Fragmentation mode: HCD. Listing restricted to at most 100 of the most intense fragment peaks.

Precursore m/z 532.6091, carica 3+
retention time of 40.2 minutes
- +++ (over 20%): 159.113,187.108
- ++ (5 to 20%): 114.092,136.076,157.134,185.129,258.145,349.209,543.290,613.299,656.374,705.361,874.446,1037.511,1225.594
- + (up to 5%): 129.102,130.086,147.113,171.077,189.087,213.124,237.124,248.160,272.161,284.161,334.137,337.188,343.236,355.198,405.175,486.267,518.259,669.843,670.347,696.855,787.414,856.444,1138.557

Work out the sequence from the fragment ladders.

The precursor appears at m/z 532.6091 with charge 3+; its neutral mass is 1594.805 Da.

y ladder, read from the C-terminal end, beginning with water plus a proton (19.018):
y1 147.113: +128.095 = K
y2 248.160: +101.047 = T
y3 349.209: +101.049 = T
y4 486.267: +137.058 = H
y5 543.290: +57.023 = G
y6 656.374: +113.084 = L/I
y7 787.414: +131.040 = M
y8 874.446: +87.032 = S
y9 1037.511: +163.065 = Y
y10 1138.557: +101.046 = T
y11 1225.594: +87.037 = S
Taking the last y ion from MH+ leaves 370.22 = a gap, not read here

The b series is read from the N-terminus and starts from a proton (1.007):
b2 187.108: +186.101 = tentatively S + V, order unknown
b3 258.145: +71.037 = A

Between the cleavages of b 258.145 and y 1225.594, by the precursor mass: 113.08 = L/I

From these steps alone: <gap 186.101>ALSTYSMLGHTTK. I and L are not distinguished.

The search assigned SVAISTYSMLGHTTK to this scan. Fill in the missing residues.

186.101 Da is SV, whose residues add up to 186.100.
Calculated mass 1594.802 Da; observed 1594.805 Da.

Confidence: 0.99
Peaks accounted for:
- y1, 147.11
- y2, 248.16
- y3, 349.21
- y4, 486.27
- y5, 543.29
- y6, 656.37
- y7, 787.41
- y8, 874.45
- y9, 1037.51
- y10, 1138.56
- y11, 1225.59
- y11 2+, 613.30
- y12 2+, 669.84
- y13 2+, 705.36
- b2, 187.11
- b3, 258.15
- y1-H2O, 129.10
- y1-NH3, 130.09
- y8-H2O, 856.44
- a2, 159.11
- internal AI-CO, 157.13
- internal ST-H2O, 171.08
- internal AI, 185.13
- internal ST, 189.09
- internal AIS, 272.16
- imm Y, 136.08
- y12 2+ iso1, 670.35